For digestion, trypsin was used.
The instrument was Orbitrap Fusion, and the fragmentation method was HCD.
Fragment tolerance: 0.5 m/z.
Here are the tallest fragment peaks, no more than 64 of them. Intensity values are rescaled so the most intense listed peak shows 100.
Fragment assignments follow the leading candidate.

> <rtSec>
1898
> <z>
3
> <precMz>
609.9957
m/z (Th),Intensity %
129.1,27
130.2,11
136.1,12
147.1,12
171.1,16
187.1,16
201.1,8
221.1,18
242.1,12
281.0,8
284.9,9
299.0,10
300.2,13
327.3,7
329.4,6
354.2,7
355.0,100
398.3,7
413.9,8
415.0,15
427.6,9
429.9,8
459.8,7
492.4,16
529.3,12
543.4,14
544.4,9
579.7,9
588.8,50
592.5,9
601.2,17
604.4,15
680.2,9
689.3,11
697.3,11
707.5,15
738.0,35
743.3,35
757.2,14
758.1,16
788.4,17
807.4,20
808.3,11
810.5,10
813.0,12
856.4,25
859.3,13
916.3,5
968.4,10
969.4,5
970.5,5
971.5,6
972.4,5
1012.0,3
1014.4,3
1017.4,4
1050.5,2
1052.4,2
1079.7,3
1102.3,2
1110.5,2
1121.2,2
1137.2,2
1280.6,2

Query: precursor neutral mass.
In daltons, 1826.965, from (m/z − 1.00728) × 3.

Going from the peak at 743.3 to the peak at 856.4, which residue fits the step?
gap=113.1; residue=leucine or isoleucine (L/I); residue mass=113.1

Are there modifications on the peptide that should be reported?
Reportable modification: yes; oxidation on M15.

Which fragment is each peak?
129.1 -> a1 or y1-H2O, 147.1 -> y1, 187.1 -> y2-NH3, 529.3 -> b5, 543.4 -> y10++, 601.2 -> y11++, 743.3 -> b7, 788.4 -> y7, 813.0 -> b15++, 856.4 -> b8, 859.3 -> y8

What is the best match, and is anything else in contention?
#1 RASVDVDLLAPRSPM[Oxidation]GK (almost certain)

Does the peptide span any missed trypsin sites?
2 missed, following R1 and R12.

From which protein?
Phospholipid phosphatase-related protein type 3 (Plppr3, Q7TPB0), residues 349 to 365.

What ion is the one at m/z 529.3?
You are looking at b5 at m/z 529.3, which corresponds to the first 5 residues (RASVD), charge 1+.

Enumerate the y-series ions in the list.
y1, y7, y8, y10 and y11.